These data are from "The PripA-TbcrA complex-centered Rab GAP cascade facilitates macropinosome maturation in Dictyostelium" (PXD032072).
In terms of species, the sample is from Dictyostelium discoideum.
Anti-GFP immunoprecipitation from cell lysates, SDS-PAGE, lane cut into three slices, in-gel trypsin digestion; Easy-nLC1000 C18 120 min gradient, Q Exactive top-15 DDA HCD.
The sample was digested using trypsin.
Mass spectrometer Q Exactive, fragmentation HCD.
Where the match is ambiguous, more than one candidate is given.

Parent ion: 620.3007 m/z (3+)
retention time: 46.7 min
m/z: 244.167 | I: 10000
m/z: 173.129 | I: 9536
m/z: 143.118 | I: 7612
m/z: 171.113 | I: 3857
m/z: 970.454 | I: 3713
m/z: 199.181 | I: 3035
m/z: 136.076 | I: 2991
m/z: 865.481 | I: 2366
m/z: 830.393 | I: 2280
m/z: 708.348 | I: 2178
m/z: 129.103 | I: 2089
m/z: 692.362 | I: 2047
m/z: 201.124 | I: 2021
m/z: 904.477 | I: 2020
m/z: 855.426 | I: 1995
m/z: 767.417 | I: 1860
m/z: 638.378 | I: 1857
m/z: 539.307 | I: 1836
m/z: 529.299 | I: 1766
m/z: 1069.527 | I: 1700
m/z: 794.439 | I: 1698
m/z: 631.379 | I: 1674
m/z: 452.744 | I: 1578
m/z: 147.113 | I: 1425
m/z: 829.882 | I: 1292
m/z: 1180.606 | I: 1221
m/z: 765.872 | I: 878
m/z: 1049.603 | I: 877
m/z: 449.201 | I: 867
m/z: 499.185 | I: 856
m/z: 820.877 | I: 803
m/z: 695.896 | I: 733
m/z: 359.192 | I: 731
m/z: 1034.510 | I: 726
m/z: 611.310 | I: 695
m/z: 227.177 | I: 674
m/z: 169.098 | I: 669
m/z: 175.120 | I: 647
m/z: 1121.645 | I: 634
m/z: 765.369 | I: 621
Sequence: SLEDSFFEHEVHLNR
Assignment confidence: high
Alternatives: none
Calculated monoisotopic mass: 1857.8646 Da
Precursor error: +8.4 ppm
Intensity explained: 30%
Backbone bonds with an ion: 8 of 14
Protein: V-type proton ATPase subunit d (vatD-1, P54641)
Location: 294-308
Species: Dictyostelium discoideum
Observed mass: 1857.880 Da
Order not fixed by the main ion series: S1-L2, D4-F6, F7-E8, H12-N14
Peak annotations:
m/z: 244.167 | I: 10000 n/a
m/z: 173.129 | I: 9536 a2
m/z: 143.118 | I: 7612 n/a
m/z: 171.113 | I: 3857 n/a
m/z: 970.454 | I: 3713 n/a
m/z: 199.181 | I: 3035 n/a
m/z: 136.076 | I: 2991 n/a
m/z: 865.481 | I: 2366 n/a
m/z: 830.393 | I: 2280 n/a
m/z: 708.348 | I: 2178 n/a
m/z: 129.103 | I: 2089 n/a
m/z: 692.362 | I: 2047 n/a
m/z: 201.124 | I: 2021 b2
m/z: 904.477 | I: 2020 y7
m/z: 855.426 | I: 1995 n/a
m/z: 767.417 | I: 1860 y6
m/z: 638.378 | I: 1857 y5
m/z: 539.307 | I: 1836 y4
m/z: 529.299 | I: 1766 n/a
m/z: 1069.527 | I: 1700 n/a
m/z: 794.439 | I: 1698 n/a
m/z: 631.379 | I: 1674 n/a
m/z: 452.744 | I: 1578 y7++
m/z: 147.113 | I: 1425 n/a
m/z: 829.882 | I: 1292 y13++
m/z: 1180.606 | I: 1221 y9
m/z: 765.872 | I: 878 y12++ 13C
m/z: 1049.603 | I: 877 n/a
m/z: 449.201 | I: 867 n/a
m/z: 499.185 | I: 856 n/a
m/z: 820.877 | I: 803 y13-H2O++
m/z: 695.896 | I: 733 n/a
m/z: 359.192 | I: 731 n/a
m/z: 1034.510 | I: 726 n/a
m/z: 611.310 | I: 695 n/a
m/z: 227.177 | I: 674 n/a
m/z: 169.098 | I: 669 n/a
m/z: 175.120 | I: 647 y1
m/z: 1121.645 | I: 634 n/a
m/z: 765.369 | I: 621 y12++